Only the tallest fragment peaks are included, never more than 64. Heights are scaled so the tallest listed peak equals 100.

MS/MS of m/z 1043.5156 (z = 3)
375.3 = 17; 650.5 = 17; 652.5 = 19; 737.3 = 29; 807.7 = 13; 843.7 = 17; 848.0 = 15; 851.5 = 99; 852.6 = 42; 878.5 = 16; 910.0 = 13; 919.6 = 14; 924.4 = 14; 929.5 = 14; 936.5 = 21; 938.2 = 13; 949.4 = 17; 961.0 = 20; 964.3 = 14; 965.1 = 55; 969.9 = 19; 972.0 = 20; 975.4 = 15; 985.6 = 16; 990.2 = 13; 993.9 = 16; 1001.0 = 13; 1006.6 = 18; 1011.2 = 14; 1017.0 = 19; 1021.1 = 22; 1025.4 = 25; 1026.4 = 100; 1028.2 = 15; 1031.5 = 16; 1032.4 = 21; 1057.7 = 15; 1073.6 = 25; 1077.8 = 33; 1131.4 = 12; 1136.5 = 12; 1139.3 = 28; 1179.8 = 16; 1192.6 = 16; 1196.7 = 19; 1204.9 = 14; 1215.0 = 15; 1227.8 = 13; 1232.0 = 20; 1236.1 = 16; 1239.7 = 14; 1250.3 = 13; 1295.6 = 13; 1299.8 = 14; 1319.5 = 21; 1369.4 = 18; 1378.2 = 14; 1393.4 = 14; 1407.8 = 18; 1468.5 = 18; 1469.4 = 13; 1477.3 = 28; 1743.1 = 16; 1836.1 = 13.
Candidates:
1. YYHGPTPIQSLQYATSQDIINSFQSIR selected as M+1 | toss-up, 60%
2. YYHGPTPIQSLQ[Deamidated]YATSQDIINSFQSIR | long shot, 20%
3. anything else | long shot, 20%
Either deamidation, or the instrument picked a heavier isotope.
Precursor neutral mass: 3127.525 Da (M+1 peak)
Ion assignments, assuming the first:
ion	m/z
y3+	375.3
y5+	650.5
y6+	737.3
y7+	851.5
y7+ isotope	852.6
b8+	929.5
b18++	1026.4
b9+	1057.7
b19-H2O++	1073.6
y9+	1077.8
b20++	1139.3
y10+	1192.6
b22++ or b11-H2O+	1239.7
y12+	1407.8
b26-H2O++	1468.5
b26++	1477.3
y15+	1743.1

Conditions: organism=Homo sapiens. Protein cleavage by trypsin. Acquisition details: instrument LTQ Orbitrap Velos, fragmentation CID. Fragment m/z values are accurate only to about 0.5.